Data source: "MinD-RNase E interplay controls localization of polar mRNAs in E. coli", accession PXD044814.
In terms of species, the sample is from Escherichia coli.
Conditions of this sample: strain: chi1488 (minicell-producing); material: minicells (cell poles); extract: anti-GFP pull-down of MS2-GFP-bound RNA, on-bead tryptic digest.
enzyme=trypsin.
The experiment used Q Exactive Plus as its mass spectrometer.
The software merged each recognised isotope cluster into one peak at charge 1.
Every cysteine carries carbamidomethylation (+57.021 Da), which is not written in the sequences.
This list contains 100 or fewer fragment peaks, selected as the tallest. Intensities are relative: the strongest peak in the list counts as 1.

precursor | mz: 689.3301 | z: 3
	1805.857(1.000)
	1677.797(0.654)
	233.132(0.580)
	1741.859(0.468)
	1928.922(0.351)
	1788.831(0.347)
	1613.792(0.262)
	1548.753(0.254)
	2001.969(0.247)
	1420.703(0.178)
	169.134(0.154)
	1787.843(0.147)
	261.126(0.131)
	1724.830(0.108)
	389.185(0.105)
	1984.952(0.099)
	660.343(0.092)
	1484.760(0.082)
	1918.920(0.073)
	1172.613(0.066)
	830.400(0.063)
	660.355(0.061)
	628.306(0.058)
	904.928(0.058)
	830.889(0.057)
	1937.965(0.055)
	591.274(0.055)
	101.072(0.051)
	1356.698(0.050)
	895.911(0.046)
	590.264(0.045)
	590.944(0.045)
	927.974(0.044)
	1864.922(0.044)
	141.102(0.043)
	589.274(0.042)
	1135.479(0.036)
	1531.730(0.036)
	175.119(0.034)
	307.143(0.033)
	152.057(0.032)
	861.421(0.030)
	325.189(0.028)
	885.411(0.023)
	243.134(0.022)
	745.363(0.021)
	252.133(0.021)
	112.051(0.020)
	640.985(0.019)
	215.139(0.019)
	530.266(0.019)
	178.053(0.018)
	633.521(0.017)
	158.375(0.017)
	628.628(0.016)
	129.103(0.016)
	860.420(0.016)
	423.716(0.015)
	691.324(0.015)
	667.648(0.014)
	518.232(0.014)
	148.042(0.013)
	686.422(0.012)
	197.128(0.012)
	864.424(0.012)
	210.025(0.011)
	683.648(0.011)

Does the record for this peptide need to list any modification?
Yes (oxidation on M1 and oxidation on M7).

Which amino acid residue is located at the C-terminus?
R = arginine.

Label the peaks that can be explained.
1805.857 y16, 1677.797 y15, 233.132 a2, 1741.859 y16-CH4SO, 1788.831 y16-NH3, 1613.792 y15-CH4SO, 1548.753 y14, 1420.703 y13, 1787.843 y16-H2O, 261.126 b2, 389.185 b3, 1484.760 y14-CH4SO, 1172.613 y11, 830.400 y15-H2O++, 660.355 y6, 830.889 y15-NH3++, 101.072 imm. Q, 1356.698 y13-CH4SO, 1531.730 y14-NH3, 175.119 y1, 325.189 b3-CH4SO, 530.266 y10++, 423.716 y8++, 518.232 b4, 197.128 b2-CH4SO, 683.648 precursor-NH3+++

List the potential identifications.
1. M[+15.9949]IQEQTM[+15.9949]LNVADNSGARR | confident, 99%